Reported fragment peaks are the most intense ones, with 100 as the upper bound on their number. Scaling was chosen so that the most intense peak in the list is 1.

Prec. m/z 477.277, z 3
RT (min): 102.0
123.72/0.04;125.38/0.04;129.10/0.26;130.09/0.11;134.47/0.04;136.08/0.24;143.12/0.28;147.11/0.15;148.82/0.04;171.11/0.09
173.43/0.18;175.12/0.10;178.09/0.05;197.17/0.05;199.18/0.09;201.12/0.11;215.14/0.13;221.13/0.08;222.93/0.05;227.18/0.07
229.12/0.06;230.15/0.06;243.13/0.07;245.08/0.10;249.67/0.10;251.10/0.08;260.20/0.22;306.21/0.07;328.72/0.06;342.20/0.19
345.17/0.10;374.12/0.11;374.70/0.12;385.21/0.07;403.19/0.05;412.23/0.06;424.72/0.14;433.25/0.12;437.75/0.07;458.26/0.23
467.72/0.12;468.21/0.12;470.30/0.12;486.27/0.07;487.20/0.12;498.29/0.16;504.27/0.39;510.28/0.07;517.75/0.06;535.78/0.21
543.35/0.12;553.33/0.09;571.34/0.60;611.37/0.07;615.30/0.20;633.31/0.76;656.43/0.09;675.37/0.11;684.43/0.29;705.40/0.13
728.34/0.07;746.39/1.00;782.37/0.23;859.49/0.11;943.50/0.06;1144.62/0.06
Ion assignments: 147.11 y1 +K, 260.20 y2 +L, 504.27 y4 +DE, 633.31 y5 +E, 746.39 y6 +L, 859.49 y7 +I, 230.15 b2 +TK, 345.17 b3 +D, 458.26 b4 +L, 571.34 b5 +L, 684.43 b6 +I, 129.10 y1-H2O, 130.09 y1-NH3, 615.30 y5-H2O, 553.33 b5-H2O, 543.35 a5, 656.43 a6, 199.18 int(LL-CO), 201.12 int(DL-CO), 215.14 int(LE-CO), 227.18 int(LL), 229.12 int(DL), 243.13 int(LE), 245.08 int(ED), 342.20 int(DLL), 374.12 int(EDE), 487.20 int(LEDE)
Likeliest peptide: TKDLLILEDELK - almost certain, 99%
Matched intensity: 60%
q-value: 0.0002
Precursor neutral mass: 1428.809 Da
Stretches of unproven order: T1-K2, D9-E10

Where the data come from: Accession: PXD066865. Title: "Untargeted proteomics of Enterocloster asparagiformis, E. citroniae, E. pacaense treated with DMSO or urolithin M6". Sample conditions: material: cell lysate; treatment: vehicle (DMSO); time: 4 h. Peptides were produced with trypsin as the protease. Spectra were acquired on Orbitrap Fusion.